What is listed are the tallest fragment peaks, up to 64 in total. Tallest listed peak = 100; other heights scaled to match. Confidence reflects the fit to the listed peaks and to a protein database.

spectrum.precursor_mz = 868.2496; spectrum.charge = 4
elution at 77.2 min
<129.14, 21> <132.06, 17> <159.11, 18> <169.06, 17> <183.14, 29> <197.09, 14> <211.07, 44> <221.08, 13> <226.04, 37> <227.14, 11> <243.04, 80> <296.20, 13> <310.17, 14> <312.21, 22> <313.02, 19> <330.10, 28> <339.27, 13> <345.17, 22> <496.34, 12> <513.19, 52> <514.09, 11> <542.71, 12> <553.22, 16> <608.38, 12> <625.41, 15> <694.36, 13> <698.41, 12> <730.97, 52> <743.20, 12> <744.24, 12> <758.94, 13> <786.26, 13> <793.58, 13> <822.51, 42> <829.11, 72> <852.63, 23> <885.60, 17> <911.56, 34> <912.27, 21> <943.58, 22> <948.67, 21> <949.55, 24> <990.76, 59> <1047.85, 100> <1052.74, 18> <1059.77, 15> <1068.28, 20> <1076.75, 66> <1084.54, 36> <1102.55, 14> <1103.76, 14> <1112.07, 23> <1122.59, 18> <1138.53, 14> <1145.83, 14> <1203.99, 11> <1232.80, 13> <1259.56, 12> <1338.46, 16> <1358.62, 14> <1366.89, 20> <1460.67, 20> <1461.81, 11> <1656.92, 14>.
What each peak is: 1047.85 = y30+++ or y20++ | 243.04 = b2+ | 829.11 = y16++ | 1076.75 = y31+++ | 990.76 = y19++ | 513.19 = y5+ | 730.97 = y14++ | 822.51 = y8+ | 226.04 = b2-NH3+ | 911.56 = y26+++ | 330.10 = b3+ | 949.55 = y27+++ | 1112.07 = y21++ | 345.17 = y3+ | 129.14 = y1-H2O+ | 1366.89 = y26++ | 1460.67 = y14+ | 1122.59 = y11+ | 885.60 = y17++ | 1338.46 = y25++ | 625.41 = b6+ | 1656.92 = y16+ | 514.09 = y5+ M+1 | 1461.81 = y14+ M+1
Rank 1: NQSPVVLGPIKNQDPIIPVPLKGQDPLVPAPTK [secure]
Mods: none
Calculated mass: 3468.9708 Da
Error: -0.4 ppm
Bonds covered: 14 of 32
From protein: Microtubule-associated protein 6 (Map6, Q7TSJ2)
Protein positions: 830-862
Measured neutral mass: 3468.969 Da
Order not shown by the fragments: N1-Q2, P4-V6, P9-N12, Q13-D14, P15-I16, P18-V19, P20-K22, G23-D25, P26-V28, P29-A30, P31-K33

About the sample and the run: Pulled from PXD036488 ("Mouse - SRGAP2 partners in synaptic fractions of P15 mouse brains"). The sample was obtained from Mus musculus. The protease used was trypsin. Mass spectrometer Orbitrap Fusion, fragmentation HCD. Fragments were measured at unit resolution, so match them within 0.5 m/z.